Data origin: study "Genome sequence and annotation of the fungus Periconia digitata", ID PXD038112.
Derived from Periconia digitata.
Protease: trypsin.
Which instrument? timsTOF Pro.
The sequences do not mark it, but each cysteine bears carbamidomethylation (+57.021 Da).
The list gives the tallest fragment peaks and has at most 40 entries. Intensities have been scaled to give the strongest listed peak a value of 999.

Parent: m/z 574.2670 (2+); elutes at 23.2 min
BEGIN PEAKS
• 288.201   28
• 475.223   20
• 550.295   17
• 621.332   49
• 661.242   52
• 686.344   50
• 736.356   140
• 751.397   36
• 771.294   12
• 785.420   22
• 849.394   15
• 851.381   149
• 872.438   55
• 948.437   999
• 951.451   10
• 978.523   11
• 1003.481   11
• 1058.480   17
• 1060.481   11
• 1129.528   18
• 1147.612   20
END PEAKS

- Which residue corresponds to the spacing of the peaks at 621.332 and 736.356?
  Taking the difference yields 115.024, in agreement with aspartate (D), residue mass 115.027.

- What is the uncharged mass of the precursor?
  The expression (m/z − 1.00728) × 2 evaluates to 1146.519 Da.

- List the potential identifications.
  AQPDDAFDIR
Confidence: 0.99
Other possibilities: -

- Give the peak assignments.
  y2 = 288.201, y4 = 550.295, y5 = 621.332, y6 = 736.356, y7 = 851.381, y8 = 948.437, y9-H2O = 1058.480, int. PDDAFD = 661.242

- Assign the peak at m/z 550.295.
  m/z 550.295 represents y4, namely the last 4 residues (FDIR), charge 1+.

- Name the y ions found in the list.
  y2, y4, y5, y6, y7 and y8.

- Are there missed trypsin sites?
  No missed sites.

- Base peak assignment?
  The ion y8 accounts for m/z 948.437: the last 8 residues (PDDAFDIR), charge 1+.